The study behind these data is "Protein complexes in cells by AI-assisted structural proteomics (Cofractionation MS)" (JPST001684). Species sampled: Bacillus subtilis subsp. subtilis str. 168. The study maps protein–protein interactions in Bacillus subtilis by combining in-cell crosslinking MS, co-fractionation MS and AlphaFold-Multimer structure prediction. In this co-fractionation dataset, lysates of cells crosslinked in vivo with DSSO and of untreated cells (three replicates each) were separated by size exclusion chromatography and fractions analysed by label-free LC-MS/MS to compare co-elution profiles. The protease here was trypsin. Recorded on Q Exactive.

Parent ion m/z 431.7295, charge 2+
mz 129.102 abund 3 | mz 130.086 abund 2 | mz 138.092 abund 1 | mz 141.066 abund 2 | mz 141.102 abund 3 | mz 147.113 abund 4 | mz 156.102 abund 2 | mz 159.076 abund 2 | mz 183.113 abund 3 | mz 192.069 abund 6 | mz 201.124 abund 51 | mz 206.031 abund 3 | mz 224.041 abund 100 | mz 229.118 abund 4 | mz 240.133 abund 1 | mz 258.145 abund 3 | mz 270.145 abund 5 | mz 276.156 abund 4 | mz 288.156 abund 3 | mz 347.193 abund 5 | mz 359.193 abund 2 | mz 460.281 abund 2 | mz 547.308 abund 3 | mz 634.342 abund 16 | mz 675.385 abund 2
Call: DLSSLAEK
Certainty: 99%
Mods: none; Chemical formula: C36H63N9O15; Bonds covered: 6 of 7; Protein match: Purine nucleoside phosphorylase 1 (punA, P46354); Order not shown by the fragments: D1-L2
Identified fragments:
- 129.102: y1-H2O
- 130.086: y1-NH3
- 147.113: y1
- 201.124: a2
- 229.118: b2
- 258.145: y2-H2O
- 276.156: y2
- 288.156: a3
- 347.193: y3
- 359.193: int. SSLA
- 460.281: y4
- 547.308: y5
- 634.342: y6